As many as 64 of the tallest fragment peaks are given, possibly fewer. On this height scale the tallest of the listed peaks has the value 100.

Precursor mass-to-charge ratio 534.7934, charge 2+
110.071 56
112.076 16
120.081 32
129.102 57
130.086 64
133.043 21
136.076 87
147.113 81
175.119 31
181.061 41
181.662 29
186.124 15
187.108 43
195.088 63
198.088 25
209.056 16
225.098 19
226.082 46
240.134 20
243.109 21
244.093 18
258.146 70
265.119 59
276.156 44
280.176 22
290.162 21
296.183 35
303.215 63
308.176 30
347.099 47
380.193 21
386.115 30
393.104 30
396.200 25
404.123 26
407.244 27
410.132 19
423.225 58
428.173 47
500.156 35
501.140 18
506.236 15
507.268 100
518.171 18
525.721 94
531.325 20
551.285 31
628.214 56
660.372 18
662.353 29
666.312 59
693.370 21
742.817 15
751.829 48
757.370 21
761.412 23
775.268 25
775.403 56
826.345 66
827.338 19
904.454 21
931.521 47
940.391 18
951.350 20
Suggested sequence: HGLVAGATGTGK
Confidence: fairly confident, 90%
Modifications: none | Formula: C45H77N15O15 | Error: -0.1 ppm | Matched intensity: 25% | Bonds covered: 5 of 11 | Neutral mass: 1067.572 Da | Stretches of unproven order: A5-G11
Fragment annotation: 147.113 (y1); 662.353 (y8); 761.412 (y9); 931.521 (y11); 195.088 (b2); 308.176 (b3); 407.244 (b4); 129.102 (y1-H2O); 130.086 (y1-NH3); 186.124 (y2-H2O); 187.108 (y2-NH3); 290.162 (b3-H2O); 904.454 (b11-H2O); 280.176 (a3); 110.071 (imm(H))
Apparently also in the isolation window: QNC(+57.02)DQFEK, 2+, precursor 534.72. Ions: 243.109 (b2); 276.156 (y2); 423.225 (y3); 551.285 (y4); 666.312 (y5); 826.345 (y6)

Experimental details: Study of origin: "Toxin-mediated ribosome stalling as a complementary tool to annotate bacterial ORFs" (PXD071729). The sample analysed here came from Mycobacterium tuberculosis H37Rv. Digestion enzyme: trypsin. Data were collected on Orbitrap Eclipse.